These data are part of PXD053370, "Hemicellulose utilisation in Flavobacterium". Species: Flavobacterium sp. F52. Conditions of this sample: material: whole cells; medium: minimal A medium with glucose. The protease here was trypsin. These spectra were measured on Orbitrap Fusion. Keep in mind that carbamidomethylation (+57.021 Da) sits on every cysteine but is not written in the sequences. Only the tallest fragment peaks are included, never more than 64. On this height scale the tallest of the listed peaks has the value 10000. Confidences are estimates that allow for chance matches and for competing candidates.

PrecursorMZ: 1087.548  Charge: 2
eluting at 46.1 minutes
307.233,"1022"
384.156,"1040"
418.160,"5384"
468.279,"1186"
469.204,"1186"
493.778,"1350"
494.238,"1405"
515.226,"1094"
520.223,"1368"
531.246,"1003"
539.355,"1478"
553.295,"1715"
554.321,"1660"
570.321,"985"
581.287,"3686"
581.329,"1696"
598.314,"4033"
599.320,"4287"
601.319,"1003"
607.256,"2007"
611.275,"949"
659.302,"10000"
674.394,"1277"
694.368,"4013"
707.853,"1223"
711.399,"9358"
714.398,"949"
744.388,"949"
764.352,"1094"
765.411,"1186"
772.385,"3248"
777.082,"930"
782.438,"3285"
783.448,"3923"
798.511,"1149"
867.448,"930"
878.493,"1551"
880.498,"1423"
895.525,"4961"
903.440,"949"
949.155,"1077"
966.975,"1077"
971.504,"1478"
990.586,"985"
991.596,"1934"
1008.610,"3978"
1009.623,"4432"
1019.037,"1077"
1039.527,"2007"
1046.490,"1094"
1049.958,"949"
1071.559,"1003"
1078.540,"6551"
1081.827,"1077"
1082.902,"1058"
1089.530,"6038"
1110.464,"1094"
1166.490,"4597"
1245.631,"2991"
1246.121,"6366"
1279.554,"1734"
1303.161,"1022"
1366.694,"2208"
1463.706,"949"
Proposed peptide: QLQDIIAILGMEELSEEDK 90%
Molecular formula: C93H156N22O35S
Calculated mass: 2173.0824 Da
Intensity explained: 39%
Bonds covered: 8 of 18
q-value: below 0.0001
Residues the ladder does not order: Q1-L2, Q3-I5, G10-L14, E16-K19
Assigned peaks:
711.40 b6
1078.54 p-H2O^2
895.53 b8
1166.49 y10
598.31 b5
694.37 b6-NH3
1008.61 b9
581.29 b5-NH3
782.44 b7
607.26 y5
991.60 b9-NH3
1279.55 y11
878.49 b8-NH3
520.22 y4
765.41 b7-NH3
966.98 y17^2
570.32 a5
990.59 b9-H2O
1463.71 y13